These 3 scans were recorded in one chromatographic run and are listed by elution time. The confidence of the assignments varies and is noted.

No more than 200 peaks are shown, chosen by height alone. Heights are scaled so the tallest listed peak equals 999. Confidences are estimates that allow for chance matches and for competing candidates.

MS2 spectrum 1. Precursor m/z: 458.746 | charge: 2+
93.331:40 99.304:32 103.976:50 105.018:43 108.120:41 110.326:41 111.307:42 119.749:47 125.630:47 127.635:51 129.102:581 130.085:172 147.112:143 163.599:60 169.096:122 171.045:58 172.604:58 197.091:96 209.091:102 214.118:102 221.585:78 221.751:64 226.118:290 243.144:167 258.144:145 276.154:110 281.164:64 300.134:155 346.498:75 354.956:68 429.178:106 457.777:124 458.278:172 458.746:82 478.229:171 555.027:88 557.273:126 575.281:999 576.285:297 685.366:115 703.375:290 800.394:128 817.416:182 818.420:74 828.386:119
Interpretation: VNKPW(+15.99)EK [75%]
Peak assignments: y1-18 129.102; y1-17 130.085; y1 147.112; b2-17 197.091; b2 214.118; int NK 243.144; y2-18 258.144; y2 276.154; int PW(+15.99) 300.134; int PW(+15.99)E 429.178; p(2+) 458.746; y3 478.229; y4-18 557.273; y4 575.281; y4 13C 576.285; y5-18 685.366; y5 703.375; y6-17 800.394; y6 817.416; y6 13C 818.420

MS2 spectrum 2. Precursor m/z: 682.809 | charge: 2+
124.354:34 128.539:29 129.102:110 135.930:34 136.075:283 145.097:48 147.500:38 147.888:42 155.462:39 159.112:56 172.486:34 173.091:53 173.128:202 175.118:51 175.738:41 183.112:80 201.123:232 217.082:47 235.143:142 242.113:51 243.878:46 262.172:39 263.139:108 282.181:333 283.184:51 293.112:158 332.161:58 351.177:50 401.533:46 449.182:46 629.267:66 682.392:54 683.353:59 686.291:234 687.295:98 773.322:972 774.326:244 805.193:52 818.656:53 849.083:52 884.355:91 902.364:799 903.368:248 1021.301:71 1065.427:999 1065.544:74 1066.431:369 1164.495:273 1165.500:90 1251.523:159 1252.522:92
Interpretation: LSVYESGYQM(+31.99)R [90%]
Calculated monoisotopic mass: 1363.6078 Da; Protein: Hypothetical lipoprotein (Fjoh_0823, A5FLQ8)
Peak assignments: immonium Y 136.075; a2 173.128; y1 175.118; b2-18 183.112; b2 201.123; int ES 217.082; int VY-28 235.143; int VY 263.139; b3-18 282.181; b3-18 13C 283.184; int YE 293.112; y3-17 449.182; y4 629.267; y5 686.291; y5 13C 687.295; y6 773.322; y6 13C 774.326; y7-18 884.355; y7 902.364; y7 13C 903.368; y8 1065.427; y8 13C 1066.431; y9 1164.495; y9 13C 1165.500; y10 1251.523; y10 13C 1252.522

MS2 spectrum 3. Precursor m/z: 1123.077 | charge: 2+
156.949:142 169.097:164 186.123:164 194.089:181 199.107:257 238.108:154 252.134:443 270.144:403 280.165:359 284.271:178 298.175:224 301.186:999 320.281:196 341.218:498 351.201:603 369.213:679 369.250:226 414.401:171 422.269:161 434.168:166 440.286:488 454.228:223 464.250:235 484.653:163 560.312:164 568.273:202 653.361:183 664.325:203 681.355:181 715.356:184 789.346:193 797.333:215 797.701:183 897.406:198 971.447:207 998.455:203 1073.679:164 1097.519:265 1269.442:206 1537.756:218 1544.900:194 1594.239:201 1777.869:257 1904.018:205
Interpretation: APTVVPLENNIVTNW(+31.99)TYPGK [40%]
Peak assignments: b2 169.097; y2-18 186.123; b3-18 252.134; b3 270.144; int PTV-18 280.165; int PTV 298.175; y3 301.186; a4 341.218; b4-18 351.201; b4 369.213; int TNW(+31.99) 434.168; int PLEN 454.228; y4 464.250; int PLENN 568.273; int PLENNI 681.355; y7 897.406; y8 998.455; y9 1097.519; y15 1777.869

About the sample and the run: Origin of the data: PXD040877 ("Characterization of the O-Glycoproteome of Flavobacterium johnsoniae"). Source species: Flavobacterium johnsoniae UW101. Sample details: strain: UW101; extract: SDS-PAGE gel bands, trypsin digest. Enzyme: trypsin. Acquisition instrument: Orbitrap Fusion Lumos.